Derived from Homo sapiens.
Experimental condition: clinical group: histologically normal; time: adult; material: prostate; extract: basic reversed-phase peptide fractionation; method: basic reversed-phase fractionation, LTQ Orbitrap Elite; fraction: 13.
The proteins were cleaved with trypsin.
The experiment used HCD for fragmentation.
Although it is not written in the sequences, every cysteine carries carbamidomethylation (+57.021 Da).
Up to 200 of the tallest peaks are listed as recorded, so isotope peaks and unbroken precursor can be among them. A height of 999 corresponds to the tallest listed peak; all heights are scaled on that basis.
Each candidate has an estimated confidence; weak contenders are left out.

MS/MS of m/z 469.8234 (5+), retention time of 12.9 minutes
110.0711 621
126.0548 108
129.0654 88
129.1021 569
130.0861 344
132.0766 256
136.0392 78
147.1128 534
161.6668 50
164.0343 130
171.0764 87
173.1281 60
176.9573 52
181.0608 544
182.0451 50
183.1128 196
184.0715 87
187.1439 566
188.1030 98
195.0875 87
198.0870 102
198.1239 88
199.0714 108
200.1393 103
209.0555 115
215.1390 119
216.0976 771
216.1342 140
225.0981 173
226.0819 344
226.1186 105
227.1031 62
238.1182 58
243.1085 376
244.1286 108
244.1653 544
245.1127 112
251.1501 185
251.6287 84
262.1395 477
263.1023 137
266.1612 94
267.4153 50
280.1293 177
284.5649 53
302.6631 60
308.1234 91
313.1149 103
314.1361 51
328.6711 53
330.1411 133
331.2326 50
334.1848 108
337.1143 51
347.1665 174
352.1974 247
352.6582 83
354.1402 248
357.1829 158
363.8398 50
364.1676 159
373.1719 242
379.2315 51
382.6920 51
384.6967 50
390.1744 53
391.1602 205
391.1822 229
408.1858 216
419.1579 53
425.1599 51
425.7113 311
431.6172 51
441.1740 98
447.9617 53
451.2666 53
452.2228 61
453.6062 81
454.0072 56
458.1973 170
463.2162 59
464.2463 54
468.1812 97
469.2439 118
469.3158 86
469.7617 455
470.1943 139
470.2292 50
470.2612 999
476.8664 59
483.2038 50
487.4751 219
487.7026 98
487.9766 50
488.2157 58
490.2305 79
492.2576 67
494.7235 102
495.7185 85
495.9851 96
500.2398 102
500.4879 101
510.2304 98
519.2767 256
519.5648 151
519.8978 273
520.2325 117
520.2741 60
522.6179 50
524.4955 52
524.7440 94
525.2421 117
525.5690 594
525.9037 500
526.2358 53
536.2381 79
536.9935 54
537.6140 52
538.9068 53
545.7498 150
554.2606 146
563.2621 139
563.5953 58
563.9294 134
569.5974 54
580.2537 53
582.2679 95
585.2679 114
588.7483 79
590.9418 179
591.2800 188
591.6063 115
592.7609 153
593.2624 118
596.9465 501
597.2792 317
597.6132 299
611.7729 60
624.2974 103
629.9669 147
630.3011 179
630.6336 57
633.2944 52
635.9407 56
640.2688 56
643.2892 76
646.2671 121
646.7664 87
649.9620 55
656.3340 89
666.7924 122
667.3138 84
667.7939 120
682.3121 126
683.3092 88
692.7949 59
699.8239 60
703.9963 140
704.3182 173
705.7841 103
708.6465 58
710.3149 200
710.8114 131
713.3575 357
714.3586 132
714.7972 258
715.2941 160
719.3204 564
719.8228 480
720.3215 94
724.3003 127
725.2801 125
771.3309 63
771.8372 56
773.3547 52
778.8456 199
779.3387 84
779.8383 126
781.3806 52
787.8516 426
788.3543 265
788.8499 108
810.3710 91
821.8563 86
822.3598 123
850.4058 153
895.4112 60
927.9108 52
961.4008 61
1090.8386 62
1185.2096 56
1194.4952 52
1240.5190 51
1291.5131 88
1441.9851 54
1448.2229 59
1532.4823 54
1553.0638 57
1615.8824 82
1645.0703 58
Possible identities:
1. SQNQVTIHSQDQEHGHKEN[Deamidated]K [0.99]
Modified residues: deamidation on N19
Theoretical neutral mass: 2344.0792 Da
Intensity explained: 49%
Protein's organism: Homo sapiens
Precursor neutral mass: 2344.081 Da
Order not fixed by the main ion series: S1-Q2, S9-Q10
What each peak is: 147.1128 (y1), 262.1395 (y2), 391.1822 (y3), 519.2767 (y4), 656.3340 (y5), 328.6711 (y5++), 713.3575 (y6), 357.1829 (y6++), 425.7113 (y7++), 490.2305 (y8++), 554.2606 (y9++), 611.7729 (y10++), 408.1858 (y10+++), 719.3204 (y12++), 787.8516 (y13++), 525.5690 (y13+++), 563.2621 (y14+++), 596.9465 (y15+++), 629.9669 (y16+++), 216.0976 (b2), 330.1411 (b3), 458.1973 (b4), 129.1021 (y1-H2O), 130.0861 (y1-NH3), 244.1286 (y2-H2O), 245.1127 (y2-NH3), 373.1719 (y3-H2O), 251.6287 (y4-NH3++), 545.7498 (y9-NH3++), 710.3149 (y12-H2O++), 778.8456 (y13-H2O++), 198.0870 (b2-H2O), 199.0714 (b2-NH3), 313.1149 (b3-NH3), 441.1740 (b4-NH3), 188.1030 (a2), 187.1439 (TI-CO internal), 195.0875 (HG internal), 215.1390 (TI internal), 225.0981 (HS internal), 243.1085 (QN internal), 251.1501 (IH internal), 266.1612 (HK internal), 334.1848 (TIH-H2O internal), 352.1974 (TIH internal), 451.2666 (VTIH internal), 452.2228 (GHKE internal), 468.1812 (HSQD internal), 510.2304 (HKEN[Deamidated] internal), 110.0711 (H immonium), 525.9037 (y13+++ isotope), 526.2358 (y13+++ 2nd isotope), 563.5953 (y14+++ isotope), 597.2792 (y15+++ isotope), 597.6132 (y15+++ 2nd isotope), 630.3011 (y16+++ isotope), 630.6336 (y16+++ 2nd isotope), 710.8114 (y12-H2O++ isotope), 714.3586 (y6 isotope), 719.8228 (y12++ isotope), 720.3215 (y12++ 2nd isotope), 788.3543 (y13++ isotope), 788.8499 (y13++ 2nd isotope)